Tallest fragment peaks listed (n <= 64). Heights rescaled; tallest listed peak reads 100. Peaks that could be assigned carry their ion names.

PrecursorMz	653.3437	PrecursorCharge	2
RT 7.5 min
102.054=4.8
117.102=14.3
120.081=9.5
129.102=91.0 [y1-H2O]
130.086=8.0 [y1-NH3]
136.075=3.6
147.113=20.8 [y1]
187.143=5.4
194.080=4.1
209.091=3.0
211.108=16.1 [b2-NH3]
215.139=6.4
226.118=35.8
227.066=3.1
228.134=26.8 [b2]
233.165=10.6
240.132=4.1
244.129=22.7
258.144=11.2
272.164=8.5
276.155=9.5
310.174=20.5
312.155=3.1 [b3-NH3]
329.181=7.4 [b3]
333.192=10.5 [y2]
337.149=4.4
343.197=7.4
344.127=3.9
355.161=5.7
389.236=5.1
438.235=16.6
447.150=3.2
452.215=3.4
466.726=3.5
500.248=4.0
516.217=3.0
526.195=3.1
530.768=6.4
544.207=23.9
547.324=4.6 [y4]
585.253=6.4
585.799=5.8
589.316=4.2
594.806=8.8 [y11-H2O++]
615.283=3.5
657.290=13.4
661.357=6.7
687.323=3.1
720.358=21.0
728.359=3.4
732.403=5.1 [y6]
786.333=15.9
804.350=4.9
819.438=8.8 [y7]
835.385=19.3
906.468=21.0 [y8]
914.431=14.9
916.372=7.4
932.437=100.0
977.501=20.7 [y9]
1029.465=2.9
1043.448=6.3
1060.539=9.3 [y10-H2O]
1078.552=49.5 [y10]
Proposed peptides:
1) VQTASSANTLWK (high)
Modified residues: none; Molecular formula: C57H92N16O19; Share of listed intensity explained: 38%; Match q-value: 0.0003; Precursor neutral mass: 1304.673 Da; Order not shown by the fragments: V1-Q2, A7-N8, T9-L10

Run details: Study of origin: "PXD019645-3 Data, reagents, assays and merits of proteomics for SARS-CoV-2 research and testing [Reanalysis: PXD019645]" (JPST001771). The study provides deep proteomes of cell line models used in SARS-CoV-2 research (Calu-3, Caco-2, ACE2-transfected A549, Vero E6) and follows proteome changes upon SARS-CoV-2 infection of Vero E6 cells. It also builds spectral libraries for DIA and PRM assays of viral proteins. Digested with trypsin. Measurements were performed with Orbitrap Fusion Lumos as the instrument.